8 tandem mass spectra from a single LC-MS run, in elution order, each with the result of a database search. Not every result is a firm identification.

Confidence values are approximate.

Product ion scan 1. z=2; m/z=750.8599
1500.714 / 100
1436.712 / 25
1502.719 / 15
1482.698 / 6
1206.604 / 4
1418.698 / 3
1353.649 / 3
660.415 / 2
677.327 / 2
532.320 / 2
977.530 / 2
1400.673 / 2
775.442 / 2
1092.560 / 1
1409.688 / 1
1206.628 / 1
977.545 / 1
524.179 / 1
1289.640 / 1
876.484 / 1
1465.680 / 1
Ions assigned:
y4	532.320
y5	660.415
y6	775.442
y7	876.484
y8	977.530
y9	1092.560
y10	1206.604
y11	1353.649
y11(2+)	677.327
b4	524.179
y11-CH4SO	1289.640
p	1500.714
Sequence: FM[Oxidation]NDTTDKTQKR (confidence 0.90)
Formula: C61H101N19O23S | Theoretical neutral mass: 1499.7038 Da | Mass error: +0.9 ppm | Matched intensity: 68% | Bonds covered: 8 of 11 | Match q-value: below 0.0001 | Taxon: Chryseobacterium nematophagum | Residues whose order the peaks leave open: T9-R12

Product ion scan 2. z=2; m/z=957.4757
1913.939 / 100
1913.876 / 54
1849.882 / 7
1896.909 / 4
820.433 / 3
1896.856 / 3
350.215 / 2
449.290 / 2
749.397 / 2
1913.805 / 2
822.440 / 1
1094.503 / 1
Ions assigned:
y7	820.433
b3	350.215
b4	449.290
b7	749.397
b10	1094.503
p	1913.939
Sequence: HLVVNADESEPGTFKDR (confidence 0.90)
Formula: C82H128N24O29 | Theoretical neutral mass: 1912.9279 Da | Mass error: +4.7 ppm | Matched intensity: 61% | Bonds covered: 4 of 16 | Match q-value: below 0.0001 | Taxon: Chryseobacterium nematophagum | Residues whose order the peaks leave open: H1-V3, N5-D7, E8-E10, P11-R17

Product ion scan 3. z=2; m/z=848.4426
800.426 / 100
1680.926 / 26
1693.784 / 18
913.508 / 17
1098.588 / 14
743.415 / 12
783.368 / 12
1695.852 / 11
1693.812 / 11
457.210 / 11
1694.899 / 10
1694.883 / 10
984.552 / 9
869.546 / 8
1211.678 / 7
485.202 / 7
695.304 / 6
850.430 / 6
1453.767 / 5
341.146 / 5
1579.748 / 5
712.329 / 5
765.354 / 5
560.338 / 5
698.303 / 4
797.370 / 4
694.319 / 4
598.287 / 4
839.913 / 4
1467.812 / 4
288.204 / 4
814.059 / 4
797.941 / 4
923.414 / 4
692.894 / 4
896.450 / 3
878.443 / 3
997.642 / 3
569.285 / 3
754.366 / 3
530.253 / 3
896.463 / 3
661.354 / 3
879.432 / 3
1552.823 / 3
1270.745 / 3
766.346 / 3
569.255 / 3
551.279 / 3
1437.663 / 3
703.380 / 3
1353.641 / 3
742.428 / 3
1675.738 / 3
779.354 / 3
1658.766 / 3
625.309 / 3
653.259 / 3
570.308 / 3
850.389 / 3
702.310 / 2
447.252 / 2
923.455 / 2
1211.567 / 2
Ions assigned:
y2	288.204
y6	703.380
y7	800.426
y8	913.508
y9	984.552
y10	1098.588
y11	1211.678
b4	485.202
b5	598.287
b6	712.329
b7	783.368
b8	896.450
b6-H2O	694.319
b6-NH3	695.304
b7-H2O	765.354
b7-NH3	766.346
b8-H2O	878.443
b8-NH3	879.432
a4	457.210
Sequence: ASYYINAIPQTADIR (confidence 0.99)
Formula: C76H118N20O24 | Theoretical neutral mass: 1694.8628 Da | Mass error: +4.6 ppm | Matched intensity: 49% | Bonds covered: 7 of 14 | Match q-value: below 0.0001 | Taxon: Chryseobacterium nematophagum | Residues whose order the peaks leave open: A1-Y4, Q10-D13, I14-R15

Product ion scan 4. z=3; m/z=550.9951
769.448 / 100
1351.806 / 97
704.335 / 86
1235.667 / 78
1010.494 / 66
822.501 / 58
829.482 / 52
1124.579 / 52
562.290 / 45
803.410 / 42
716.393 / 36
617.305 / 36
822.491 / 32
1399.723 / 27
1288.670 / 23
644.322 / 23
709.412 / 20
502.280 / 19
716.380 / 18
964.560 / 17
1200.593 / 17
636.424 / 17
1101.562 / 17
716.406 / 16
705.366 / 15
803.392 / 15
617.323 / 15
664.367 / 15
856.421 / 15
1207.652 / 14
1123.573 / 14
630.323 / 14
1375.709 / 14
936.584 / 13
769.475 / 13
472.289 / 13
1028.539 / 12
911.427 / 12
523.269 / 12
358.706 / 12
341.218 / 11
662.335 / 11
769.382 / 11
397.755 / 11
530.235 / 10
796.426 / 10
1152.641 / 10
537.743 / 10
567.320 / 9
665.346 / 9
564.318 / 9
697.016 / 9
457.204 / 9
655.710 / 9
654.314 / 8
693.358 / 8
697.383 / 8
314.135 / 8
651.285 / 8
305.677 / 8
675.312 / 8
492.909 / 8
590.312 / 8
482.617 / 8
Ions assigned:
y5	617.323
y6	716.393
y6(2+)	358.706
y7	829.482
y12	1351.806
y13(2+)	769.448
b7	822.501
int VNDQ	457.204
Sequence: IWGRLPVLVNDQLK (confidence 0.90)
Formula: C77H127N21O19 | Theoretical neutral mass: 1649.9617 Da | Mass error: +1.1 ppm | Matched intensity: 26% | Bonds covered: 5 of 13 | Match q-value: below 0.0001 | Residues whose order the peaks leave open: G3-V7, N10-K14

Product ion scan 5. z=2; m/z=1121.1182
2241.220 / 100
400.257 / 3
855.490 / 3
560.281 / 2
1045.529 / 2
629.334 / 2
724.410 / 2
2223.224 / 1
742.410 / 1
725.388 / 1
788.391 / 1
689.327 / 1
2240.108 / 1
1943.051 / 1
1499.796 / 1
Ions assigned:
y4	400.257
y5	560.281
y6	689.327
y7	788.391
y9	1045.529
y13	1499.796
y18	1943.051
b7	629.334
b8	742.410
b9	855.490
b8-H2O	724.410
b8-NH3	725.388
p	2241.220
Sequence: ALNSAATIILIDKEVEC[Carbamidomethyl]PVGK (confidence 0.90)
Formula: C98H169N25O32S | Theoretical neutral mass: 2240.2086 Da | Mass error: +5.9 ppm | Matched intensity: 98% | Bonds covered: 9 of 20 | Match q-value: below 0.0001 | Taxon: Chryseobacterium nematophagum | Residues whose order the peaks leave open: A1-N3, S4-T7, L10-D12, K13-E14, P18-K21

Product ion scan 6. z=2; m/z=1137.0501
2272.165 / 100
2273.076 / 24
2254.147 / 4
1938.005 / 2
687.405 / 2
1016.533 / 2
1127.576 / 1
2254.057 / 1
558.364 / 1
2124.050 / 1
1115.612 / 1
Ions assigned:
y9	1016.533
y10	1115.612
p	2273.076
Sequence: DDNAGYFFEVVGGTYSLYKK (confidence 0.60)

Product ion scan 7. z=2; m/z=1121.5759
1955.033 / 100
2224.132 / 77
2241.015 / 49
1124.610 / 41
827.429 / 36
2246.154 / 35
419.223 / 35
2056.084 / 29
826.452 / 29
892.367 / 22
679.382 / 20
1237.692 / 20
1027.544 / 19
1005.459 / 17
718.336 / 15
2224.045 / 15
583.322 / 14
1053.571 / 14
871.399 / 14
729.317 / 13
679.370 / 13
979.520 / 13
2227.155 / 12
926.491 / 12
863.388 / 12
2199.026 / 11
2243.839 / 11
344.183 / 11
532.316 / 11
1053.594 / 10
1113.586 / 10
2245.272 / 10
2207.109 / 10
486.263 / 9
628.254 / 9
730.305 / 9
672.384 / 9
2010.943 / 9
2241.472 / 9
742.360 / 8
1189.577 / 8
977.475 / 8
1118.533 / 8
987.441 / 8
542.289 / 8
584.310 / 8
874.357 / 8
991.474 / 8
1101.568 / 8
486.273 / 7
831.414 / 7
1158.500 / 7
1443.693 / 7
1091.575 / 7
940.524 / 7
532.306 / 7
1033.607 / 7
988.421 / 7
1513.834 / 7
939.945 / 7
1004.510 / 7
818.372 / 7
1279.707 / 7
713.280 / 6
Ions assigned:
y4	419.223
y5	532.306
y6	679.382
y7	826.452
y9	1053.571
y10	1124.610
y11	1237.692
y13	1513.834
y17	1955.033
y18	2056.084
b6	628.254
b7	729.317
b8	892.367
b9	1005.459
b10	1118.533
b11	1189.577
b8-H2O	874.357
b9-H2O	987.441
b9-NH3	988.421
int PENTYI	718.336
Sequence: GETPENTYILANLFFLTGNK (confidence 0.99)
Formula: C103H156N24O32 | Theoretical neutral mass: 2241.1317 Da | Mass error: +2.5 ppm | Matched intensity: 42% | Bonds covered: 12 of 19 | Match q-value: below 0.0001 | Taxon: Chryseobacterium nematophagum | Residues whose order the peaks leave open: G1-E2, P4-N6, N12-L13, T17-K20

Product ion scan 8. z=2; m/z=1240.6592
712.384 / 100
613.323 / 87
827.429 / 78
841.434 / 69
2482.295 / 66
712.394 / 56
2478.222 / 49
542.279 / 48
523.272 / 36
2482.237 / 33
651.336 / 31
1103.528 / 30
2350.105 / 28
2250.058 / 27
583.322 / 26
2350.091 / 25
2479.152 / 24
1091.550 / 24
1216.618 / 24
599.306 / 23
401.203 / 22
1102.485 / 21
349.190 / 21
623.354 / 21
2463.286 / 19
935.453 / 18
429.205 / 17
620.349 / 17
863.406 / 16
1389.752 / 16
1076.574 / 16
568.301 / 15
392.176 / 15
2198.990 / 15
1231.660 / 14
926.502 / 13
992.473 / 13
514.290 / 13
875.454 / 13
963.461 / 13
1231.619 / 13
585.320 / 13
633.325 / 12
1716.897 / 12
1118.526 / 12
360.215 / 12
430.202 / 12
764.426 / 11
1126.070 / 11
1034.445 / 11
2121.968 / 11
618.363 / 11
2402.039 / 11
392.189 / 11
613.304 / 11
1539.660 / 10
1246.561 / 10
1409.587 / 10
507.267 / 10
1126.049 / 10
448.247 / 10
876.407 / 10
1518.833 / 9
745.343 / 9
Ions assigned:
y4	448.247
y6	618.363
y9	963.461
y10	1076.574
y13	1389.752
b5	620.349
b8	935.453
b9	992.473
b10	1091.550
y15-H2O(2+)	764.426
p-H2O(2+)	1231.660
Sequence: LLYMVDEAGVSLILSEEGLVSSR (confidence 0.90)
Formula: C109H182N26O37S | Theoretical neutral mass: 2479.2880 Da | Mass error: +6.4 ppm | Matched intensity: 11% | Bonds covered: 8 of 22 | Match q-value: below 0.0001 | Residues whose order the peaks leave open: L1-V5, D6-A8, S11-I13, S15-E17, G18-L19, V20-R23

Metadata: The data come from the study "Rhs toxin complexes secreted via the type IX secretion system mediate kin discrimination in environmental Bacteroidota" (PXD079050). The specimen is from Chryseobacterium nematophagum. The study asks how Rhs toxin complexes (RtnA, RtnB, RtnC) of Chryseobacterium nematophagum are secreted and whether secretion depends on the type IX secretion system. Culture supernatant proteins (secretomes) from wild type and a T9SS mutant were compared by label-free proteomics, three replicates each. Overnight culture supernatants were filtered and proteins precipitated with TCA, then digested with trypsin by FASP. Peptides were run by nanoLC on a C18 Aurora column coupled to a timsTOF HT in DDA-PASEF mode. The sample: material: culture supernatant (secreted proteins); time: overnight culture; extract: TCA precipitation. Digestion was done with trypsin. Spectra were acquired on timsTOF HT.